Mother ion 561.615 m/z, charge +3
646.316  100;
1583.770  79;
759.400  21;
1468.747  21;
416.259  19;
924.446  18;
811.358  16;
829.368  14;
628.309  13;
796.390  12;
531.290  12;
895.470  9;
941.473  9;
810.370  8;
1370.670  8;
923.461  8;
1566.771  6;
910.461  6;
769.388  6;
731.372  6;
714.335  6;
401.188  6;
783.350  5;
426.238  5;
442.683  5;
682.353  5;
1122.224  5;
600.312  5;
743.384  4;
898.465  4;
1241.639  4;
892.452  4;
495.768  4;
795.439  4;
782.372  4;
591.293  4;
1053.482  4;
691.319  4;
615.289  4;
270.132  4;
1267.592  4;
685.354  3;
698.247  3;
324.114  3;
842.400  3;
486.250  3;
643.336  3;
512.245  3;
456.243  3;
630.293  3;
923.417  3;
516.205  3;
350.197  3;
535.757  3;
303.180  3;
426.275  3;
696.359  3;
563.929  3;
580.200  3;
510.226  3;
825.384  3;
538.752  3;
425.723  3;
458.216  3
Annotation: {"303.18": "y2", "416.26": "y3", "531.29": "y4", "628.31": "y5-H2O", "646.32": "y5", "714.34": "b6", "759.40": "y6", "811.36": "b7", "924.45": "b8", "1267.59": "b11", "1468.75": "y12", "1583.77": "y13"}
Candidates: {"VDVERDN(-17.03)LIDDLQR": "65%"}
Observed mass: 1681.823 Da

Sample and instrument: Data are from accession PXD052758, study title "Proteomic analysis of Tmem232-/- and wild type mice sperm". Species sampled: Mus musculus. Conditions of this sample: material: sperm from caudal epididymis; time: 8 weeks old; multiplexed genotypes: Tmem232 knockout and wild type. Proteins were cut into peptides with trypsin. The instrument in this experiment was timsTOF Pro. Processing: isotope clusters collapsed and converted to charge 1; other peaks left as measured.